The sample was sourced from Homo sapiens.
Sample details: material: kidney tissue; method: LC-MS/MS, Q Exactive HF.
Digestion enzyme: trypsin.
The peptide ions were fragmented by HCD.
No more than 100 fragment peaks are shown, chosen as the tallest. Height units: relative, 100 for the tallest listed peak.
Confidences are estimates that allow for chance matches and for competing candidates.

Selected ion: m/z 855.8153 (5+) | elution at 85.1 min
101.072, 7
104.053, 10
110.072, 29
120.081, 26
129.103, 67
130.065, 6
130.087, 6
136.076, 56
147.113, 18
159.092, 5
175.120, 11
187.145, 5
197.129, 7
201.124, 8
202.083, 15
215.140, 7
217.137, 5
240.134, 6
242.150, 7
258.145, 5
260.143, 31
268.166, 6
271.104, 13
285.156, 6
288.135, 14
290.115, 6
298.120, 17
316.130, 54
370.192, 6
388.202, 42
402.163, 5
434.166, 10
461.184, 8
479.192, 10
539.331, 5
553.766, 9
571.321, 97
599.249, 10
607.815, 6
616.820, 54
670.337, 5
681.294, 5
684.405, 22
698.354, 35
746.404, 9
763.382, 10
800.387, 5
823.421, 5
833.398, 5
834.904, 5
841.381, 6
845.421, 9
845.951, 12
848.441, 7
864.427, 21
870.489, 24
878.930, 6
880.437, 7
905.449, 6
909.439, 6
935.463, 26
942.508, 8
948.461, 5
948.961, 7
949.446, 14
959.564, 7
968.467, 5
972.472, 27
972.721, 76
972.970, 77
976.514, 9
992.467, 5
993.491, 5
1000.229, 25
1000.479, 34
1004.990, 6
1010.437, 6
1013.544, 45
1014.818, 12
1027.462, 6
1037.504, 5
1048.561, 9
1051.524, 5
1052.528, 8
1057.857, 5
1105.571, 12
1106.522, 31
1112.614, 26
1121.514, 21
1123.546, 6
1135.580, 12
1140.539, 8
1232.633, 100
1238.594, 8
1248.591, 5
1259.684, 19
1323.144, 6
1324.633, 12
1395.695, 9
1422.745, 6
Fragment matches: 147.113 [y1 +K] | 1106.522 [y9] | 553.766 [y9^2] | 1121.514 [y18^2] | 949.446 [y23^3] | 1014.818 [y25^3 +PV] | 260.143 [b2 +MK] | 388.202 [b3 +Q] | 129.103 [y1-H2O] | 130.087 [y1-NH3] | 258.145 [y2-H2O] | 370.192 [b3-H2O] | 101.072 [Imm-Q] | 104.053 [Imm-M] | 110.072 [Imm-H] | 120.081 [Imm-F] | 136.076 [Imm-Y]
Candidate: MKQPGTDAFQKPVPLEQHPDYAEYIFHPMDLC[+57.0215]TLEK selected as M+1 60%; or something else 40%
Neutral mass: 4274.040 Da (M+1 peak)